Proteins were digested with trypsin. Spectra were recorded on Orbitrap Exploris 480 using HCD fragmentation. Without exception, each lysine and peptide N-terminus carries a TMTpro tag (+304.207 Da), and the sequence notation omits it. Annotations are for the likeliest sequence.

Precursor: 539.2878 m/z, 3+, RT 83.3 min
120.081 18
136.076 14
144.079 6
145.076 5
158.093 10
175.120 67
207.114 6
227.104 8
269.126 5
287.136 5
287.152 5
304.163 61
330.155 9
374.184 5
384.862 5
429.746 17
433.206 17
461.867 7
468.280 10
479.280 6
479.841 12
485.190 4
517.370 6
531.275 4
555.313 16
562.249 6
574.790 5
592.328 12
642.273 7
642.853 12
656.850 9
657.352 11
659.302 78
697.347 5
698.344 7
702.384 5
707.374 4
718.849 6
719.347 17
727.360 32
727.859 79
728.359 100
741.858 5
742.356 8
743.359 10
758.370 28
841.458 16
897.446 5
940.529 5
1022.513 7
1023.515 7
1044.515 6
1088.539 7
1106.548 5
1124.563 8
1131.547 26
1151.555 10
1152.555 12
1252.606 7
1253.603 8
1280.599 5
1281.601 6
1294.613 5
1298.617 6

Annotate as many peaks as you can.
y1+ +R at 175.120, y2+ +E at 304.163, y3+ +E at 433.206, y4+ +E at 562.249, y5+ +P at 659.302, y5++ at 330.155, y6+ +V at 758.370, y8++ +FR at 531.275, y9++ +S at 574.790, b1+ +Y at 468.280, b2+ +S at 555.313, b3+ +F at 702.384, b4++ +R at 429.746, b5++ +V at 479.280, b7++ +PE at 592.328, b8++ +E at 656.850, y1-NH3+ at 158.093, y2-NH3+ at 287.136, y5-NH3+ at 642.273, y7-NH3+ at 897.446, y8-NH3+ at 1044.515, y9-NH3+ at 1131.547, b4-NH3+ at 841.458, b5-NH3+ at 940.529, int PE at 227.104, int PEEE at 485.190, imm(F) at 120.081, imm(Y) at 136.076, b8++ M+1 at 657.352

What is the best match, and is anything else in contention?
YSFRVPEEER
Posterior probability: 0.99

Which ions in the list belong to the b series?
b1, b2, b3, b4, b5, b7 and b8.

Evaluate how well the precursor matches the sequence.
Since the calculated m/z is 539.2848, the error works out to +5.5 ppm.

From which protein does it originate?
Serine/threonine-protein kinase MRCK alpha (Cdc42bpa, Q3UU96), residues 1531 to 1540.

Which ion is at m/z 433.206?
It is y3+ at m/z 433.206: the last 3 residues (EER), charge 1+.